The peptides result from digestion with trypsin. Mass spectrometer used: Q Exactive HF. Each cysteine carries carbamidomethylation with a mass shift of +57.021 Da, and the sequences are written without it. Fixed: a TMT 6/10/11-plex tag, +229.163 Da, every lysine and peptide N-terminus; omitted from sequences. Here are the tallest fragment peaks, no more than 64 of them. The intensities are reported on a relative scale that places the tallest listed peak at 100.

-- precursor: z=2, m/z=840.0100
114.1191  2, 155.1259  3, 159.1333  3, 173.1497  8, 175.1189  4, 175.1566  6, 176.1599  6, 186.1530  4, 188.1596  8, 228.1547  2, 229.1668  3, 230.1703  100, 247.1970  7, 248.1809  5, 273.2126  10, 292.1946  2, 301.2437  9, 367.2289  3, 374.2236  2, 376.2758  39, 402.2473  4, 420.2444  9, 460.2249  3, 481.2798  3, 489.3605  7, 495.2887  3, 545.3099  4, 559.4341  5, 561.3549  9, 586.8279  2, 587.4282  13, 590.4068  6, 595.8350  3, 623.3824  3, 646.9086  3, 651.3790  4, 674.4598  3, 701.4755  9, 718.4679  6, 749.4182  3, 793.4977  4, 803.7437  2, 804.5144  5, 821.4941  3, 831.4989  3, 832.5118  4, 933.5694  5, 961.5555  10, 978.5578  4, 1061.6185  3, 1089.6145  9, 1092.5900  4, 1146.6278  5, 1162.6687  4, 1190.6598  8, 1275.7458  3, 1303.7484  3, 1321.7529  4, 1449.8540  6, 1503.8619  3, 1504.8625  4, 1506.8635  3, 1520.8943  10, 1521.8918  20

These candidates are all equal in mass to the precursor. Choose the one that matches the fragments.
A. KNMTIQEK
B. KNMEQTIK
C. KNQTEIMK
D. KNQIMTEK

B; KNMEQTIK. Matched fragment ions of the b and y series: 8 for A, 16 for B, 6 for C and 6 for D.

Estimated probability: 0.99
Peak annotations:
376.2758,y1
489.3605,y2
590.4068,y3
718.4679,y4
978.5578,y6
1092.5900,y7
587.4282,b1
701.4755,b2
832.5118,b3
961.5555,b4
481.2798,b4^2
1089.6145,b5
545.3099,b5^2
1190.6598,b6
595.8350,b6^2
1303.7484,b7
586.8279,b6-H2O^2
559.4341,a1
804.5144,a3
1061.6185,a5
1162.6687,a6
1275.7458,a7
831.4989,prec-NH3^2
230.1703,tag ion